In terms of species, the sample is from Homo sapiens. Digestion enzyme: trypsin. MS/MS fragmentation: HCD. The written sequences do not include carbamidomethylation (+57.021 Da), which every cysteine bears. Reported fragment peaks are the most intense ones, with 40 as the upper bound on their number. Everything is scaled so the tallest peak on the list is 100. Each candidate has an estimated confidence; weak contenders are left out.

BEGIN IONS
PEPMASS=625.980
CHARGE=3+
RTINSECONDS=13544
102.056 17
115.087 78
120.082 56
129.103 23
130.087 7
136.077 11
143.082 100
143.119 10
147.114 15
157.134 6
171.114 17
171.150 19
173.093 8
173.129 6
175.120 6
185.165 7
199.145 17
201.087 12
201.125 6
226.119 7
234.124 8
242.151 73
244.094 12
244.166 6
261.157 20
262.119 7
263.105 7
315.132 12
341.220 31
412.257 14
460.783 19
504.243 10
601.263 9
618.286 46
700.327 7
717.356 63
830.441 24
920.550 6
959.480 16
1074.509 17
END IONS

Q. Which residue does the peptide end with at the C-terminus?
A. Residue: lysine (K).

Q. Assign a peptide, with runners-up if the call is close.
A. [+43.0058]-VVVAENFDEIVNNENK (prob. 99%)

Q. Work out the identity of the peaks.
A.
102.056  immonium E
115.087  a1
120.082  immonium F
129.103  y1-H2O
130.087  y1-NH3
143.082  b1
143.119  int VA-CO
147.114  y1
171.114  int VA
171.150  int VV-CO
173.093  int AE-CO
199.145  int VV
201.087  int AE
234.124  int NF-CO
242.151  b2
244.094  int EN
261.157  y2
262.119  int NF
263.105  int FD
315.132  int AEN
341.220  b3
412.257  b4
504.243  y4
601.263  y5-NH3
618.286  y5
700.327  y6-NH3
717.356  y6
830.441  y7
959.480  y8
1074.509  y9

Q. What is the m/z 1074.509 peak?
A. The ion y9 gives the peak at m/z 1074.509; it corresponds to the last 9 residues (DEIVNNENK), charge 1+.

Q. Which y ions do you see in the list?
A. y1, y2, y4, y5, y6, y7, y8 and y9.